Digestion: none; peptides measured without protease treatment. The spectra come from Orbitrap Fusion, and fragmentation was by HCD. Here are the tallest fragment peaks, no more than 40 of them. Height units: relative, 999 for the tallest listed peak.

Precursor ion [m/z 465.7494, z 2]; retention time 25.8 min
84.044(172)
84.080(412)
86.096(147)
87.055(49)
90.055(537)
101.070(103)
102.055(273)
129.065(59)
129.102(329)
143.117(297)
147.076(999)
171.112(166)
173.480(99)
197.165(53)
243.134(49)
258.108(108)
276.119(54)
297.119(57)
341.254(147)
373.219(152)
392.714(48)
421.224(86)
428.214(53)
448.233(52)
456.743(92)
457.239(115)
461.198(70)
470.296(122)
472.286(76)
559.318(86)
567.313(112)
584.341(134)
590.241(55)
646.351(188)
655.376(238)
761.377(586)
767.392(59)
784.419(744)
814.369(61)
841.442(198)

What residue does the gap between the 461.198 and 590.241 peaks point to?
Observed difference: 129.043. Matching residue: glutamate (E). Residue mass: 129.043.

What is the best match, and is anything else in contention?
1) KVLENAEGA	0.99

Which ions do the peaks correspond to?
y2 (147.08), b7 (784.42), y1 (90.06), immonium K-NH3 (84.08), immonium E (102.06), b6 (655.38), b8 (841.44), immonium E-H2O (84.04), b3 (341.25), immonium L/I (86.10), b5 (584.34), b4 (470.30), b5-NH3 (567.31), y3-H2O (258.11), parent-H2O^2 (456.74), b8^2 (421.22), y5 (461.20), b7-NH3 (767.39), y2-H2O (129.07), y6 (590.24), y3 (276.12), int LENA (428.21), immonium N (87.06), int LE (243.13), b7^2 (392.71)

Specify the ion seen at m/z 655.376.
It is b6 at m/z 655.376: the first 6 residues (KVLENA), charge 1+.

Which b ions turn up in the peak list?
b3, b4, b5, b6, b7 and b8.

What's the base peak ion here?
It is y2 at m/z 147.076: the last 2 residues (GA), charge 1+.